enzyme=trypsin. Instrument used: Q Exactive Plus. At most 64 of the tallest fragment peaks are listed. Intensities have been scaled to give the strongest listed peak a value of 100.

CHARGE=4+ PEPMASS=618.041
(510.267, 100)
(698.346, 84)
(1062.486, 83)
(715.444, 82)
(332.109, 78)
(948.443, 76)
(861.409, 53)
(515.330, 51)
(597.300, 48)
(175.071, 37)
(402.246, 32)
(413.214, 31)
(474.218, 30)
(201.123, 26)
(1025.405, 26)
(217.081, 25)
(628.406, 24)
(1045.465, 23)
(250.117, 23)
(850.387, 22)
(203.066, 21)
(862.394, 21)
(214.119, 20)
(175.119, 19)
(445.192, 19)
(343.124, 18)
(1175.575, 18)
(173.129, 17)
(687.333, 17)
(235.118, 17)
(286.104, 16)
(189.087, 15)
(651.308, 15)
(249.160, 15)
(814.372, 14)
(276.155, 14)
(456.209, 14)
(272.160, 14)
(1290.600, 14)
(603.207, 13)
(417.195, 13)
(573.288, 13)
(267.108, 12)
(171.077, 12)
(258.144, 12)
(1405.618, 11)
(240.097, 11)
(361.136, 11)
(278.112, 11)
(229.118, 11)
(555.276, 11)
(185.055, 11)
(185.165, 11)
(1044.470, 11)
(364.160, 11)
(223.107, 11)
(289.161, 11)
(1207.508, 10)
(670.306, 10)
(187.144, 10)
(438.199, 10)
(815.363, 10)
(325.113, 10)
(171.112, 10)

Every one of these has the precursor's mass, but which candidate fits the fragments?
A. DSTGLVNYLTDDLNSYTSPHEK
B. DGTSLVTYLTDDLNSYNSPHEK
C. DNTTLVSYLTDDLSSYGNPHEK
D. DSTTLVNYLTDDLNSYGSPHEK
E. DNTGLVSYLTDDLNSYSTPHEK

A: DSTGLVNYLTDDLNSYTSPHEK. b and y ions that find a matching peak: 17 for A, 7 for B, 3 for C, 6 for D and 12 for E.

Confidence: very strong
Fragment assignments: 510.267 y4 | 698.346 y6 | 1062.486 y9 | 332.109 internal TDD | 948.443 y8 | 861.409 y7 | 597.300 y5 | 175.071 a2 | 413.214 y3 | 474.218 b5 | 201.123 internal DL-CO | 217.081 internal TD | 1045.465 y9-NH3 | 250.117 internal NY-CO | 850.387 b8 | 203.066 b2 | 214.119 internal VN | 445.192 internal LTDD | 343.124 b4-H2O | 1175.575 y10 | 687.333 b7 | 235.118 internal PH | 286.104 b3-H2O | 189.087 internal ST | 276.155 y2 | 456.209 b5-H2O | 272.160 internal TGL | 1290.600 y11 | 573.288 b6 | 267.108 internal HE | 171.077 internal ST-H2O | 258.144 y2-H2O | 1405.618 y12 | 361.136 b4 | 278.112 internal NY | 229.118 internal DL | 555.276 b6-H2O | 185.055 b2-H2O | 1044.470 y9-H2O | 364.160 internal PHE | 670.306 b7-NH3 | 171.112 internal GL